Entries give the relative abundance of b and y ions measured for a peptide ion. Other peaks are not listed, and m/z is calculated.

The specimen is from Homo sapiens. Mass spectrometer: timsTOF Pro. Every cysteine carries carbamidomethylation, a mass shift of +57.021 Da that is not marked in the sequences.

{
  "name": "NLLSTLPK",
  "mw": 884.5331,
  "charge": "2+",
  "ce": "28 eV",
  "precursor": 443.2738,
  "peak_mz": [244.166, 341.218, 357.250, 458.297, 545.329, 658.413, 771.497],
  "intensity": [75, 21, 57, 41, 100, 98, 36],
  "assignment": ["y2", "b3", "y3", "y4", "y5", "y6", "y7"]
}

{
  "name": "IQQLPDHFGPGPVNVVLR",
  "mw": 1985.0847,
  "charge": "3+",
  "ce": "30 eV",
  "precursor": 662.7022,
  "peak_mz": [242.150, 288.203, 370.208, 387.271, 398.756, 416.719, 427.266, 475.793, 483.293, 486.340, 490.253, 504.303, 518.764, 577.838, 580.345, 595.801, 600.383, 646.367, 693.862, 695.372, 699.451, 703.881, 752.407, 796.504, 808.949, 832.431, 853.525, 872.978, 937.008, 950.578, 979.500, 1007.600, 1036.521, 1154.668, 1190.595, 1291.727],
  "intensity": [23, 19, 21, 27, 27, 18, 13, 26, 22, 21, 17, 20, 18, 27, 24, 34, 55, 39, 18, 10, 10, 27, 100, 11, 39, 9, 20, 76, 13, 13, 10, 36, 21, 11, 13, 6],
  "assignment": ["b2", "y2", "b3", "y3", "y7++", "b7++", "y8++", "y9++", "b4", "y4", "b8++", "y10++", "b9++", "y11++", "b5", "b11++", "y5", "y12++", "b13++", "b6", "y6", "y13++", "y14++", "y7", "y15++", "b7", "y8", "y16++", "y17++", "y9", "b8", "y10", "b9", "y11", "b11", "y12"]
}

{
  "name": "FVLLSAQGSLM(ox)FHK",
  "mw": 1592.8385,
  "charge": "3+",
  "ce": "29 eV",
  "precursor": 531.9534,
  "peak_mz": [247.144, 284.172, 431.240, 482.239, 517.758, 561.274, 578.276, 691.360, 778.392, 835.413, 963.472, 1034.509, 1121.541],
  "intensity": [62, 86, 95, 33, 86, 83, 41, 17, 17, 100, 51, 41, 33],
  "assignment": ["b2", "y2", "y3", "y8++", "y9++", "y10++", "y4", "y5", "y6", "y7", "y8", "y9", "y10"]
}

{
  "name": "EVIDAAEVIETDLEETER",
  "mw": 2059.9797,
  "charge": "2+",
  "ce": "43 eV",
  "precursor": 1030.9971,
  "peak_mz": [342.202, 405.209, 457.229, 528.266, 534.252, 599.304, 663.294, 728.346, 776.378, 827.415, 891.405, 940.499, 992.453, 1069.541, 1121.496, 1234.580, 1285.616, 1333.648],
  "intensity": [64, 77, 52, 45, 32, 13, 26, 86, 100, 30, 36, 35, 60, 10, 10, 58, 15, 22],
  "assignment": ["b3", "y3", "b4", "b5", "y4", "b6", "y5", "b7", "y6", "b8", "y7", "b9", "y8", "b10", "y9", "y10", "b12", "y11"]
}

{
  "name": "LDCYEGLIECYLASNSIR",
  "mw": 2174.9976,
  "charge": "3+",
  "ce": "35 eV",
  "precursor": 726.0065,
  "peak_mz": [288.203, 375.235, 389.149, 489.278, 576.310, 606.788, 647.347, 681.255, 738.276, 760.431, 851.360, 923.495, 964.444, 1083.525, 1093.487, 1212.568],
  "intensity": [25, 21, 37, 33, 67, 34, 100, 10, 18, 58, 49, 62, 15, 22, 31, 5],
  "assignment": ["y2", "y3", "b3", "y4", "y5", "y10++", "y6", "b5", "b6", "y7", "b7", "y8", "b8", "y9", "b9", "y10"]
}

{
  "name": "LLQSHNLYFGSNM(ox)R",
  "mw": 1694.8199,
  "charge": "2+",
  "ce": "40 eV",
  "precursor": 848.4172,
  "peak_mz": [355.234, 442.266, 579.325, 580.251, 693.368, 727.319, 806.452, 890.383, 969.515, 1003.467, 1116.584, 1117.510, 1254.568, 1341.600, 1469.659],
  "intensity": [100, 52, 53, 50, 52, 54, 28, 78, 65, 50, 49, 24, 22, 26, 26],
  "assignment": ["b3", "b4", "b5", "y5", "b6", "y6", "b7", "y7", "b8", "y8", "b9", "y9", "y10", "y11", "y12"]
}

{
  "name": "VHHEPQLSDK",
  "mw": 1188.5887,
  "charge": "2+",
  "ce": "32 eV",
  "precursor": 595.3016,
  "peak_mz": [237.135, 262.140, 349.172, 374.194, 462.256, 503.236, 687.367, 728.347, 816.410, 841.432, 953.469, 1043.490],
  "intensity": [52, 34, 90, 64, 41, 30, 100, 33, 55, 20, 43, 39],
  "assignment": ["b2", "y2", "y3", "b3", "y4", "b4", "y6", "b6", "y7", "b7", "y8", "b9"]
}

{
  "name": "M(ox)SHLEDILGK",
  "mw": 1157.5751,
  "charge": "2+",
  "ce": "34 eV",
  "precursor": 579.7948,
  "peak_mz": [204.134, 317.218, 372.134, 430.302, 485.218, 545.329, 614.260, 674.372, 729.287, 787.456, 842.371, 924.515, 955.455, 1011.547, 1012.477],
  "intensity": [35, 48, 38, 34, 39, 28, 65, 39, 100, 45, 36, 32, 30, 11, 12],
  "assignment": ["y2", "y3", "b3", "y4", "b4", "y5", "b5", "y6", "b6", "y7", "b7", "y8", "b8", "y9", "b9"]
}

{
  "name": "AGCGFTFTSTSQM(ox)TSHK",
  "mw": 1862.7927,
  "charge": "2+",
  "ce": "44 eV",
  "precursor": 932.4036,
  "peak_mz": [289.096, 346.118, 371.204, 472.251, 493.186, 594.234, 619.287, 741.302, 834.377, 842.350, 929.382, 935.425, 1022.457, 1123.505, 1270.573, 1371.621],
  "intensity": [78, 100, 37, 73, 52, 12, 55, 89, 47, 33, 63, 66, 89, 66, 53, 55],
  "assignment": ["b3", "b4", "y3", "y4", "b5", "b6", "y5", "b7", "y7", "b8", "b9", "y8", "y9", "y10", "y11", "y12"]
}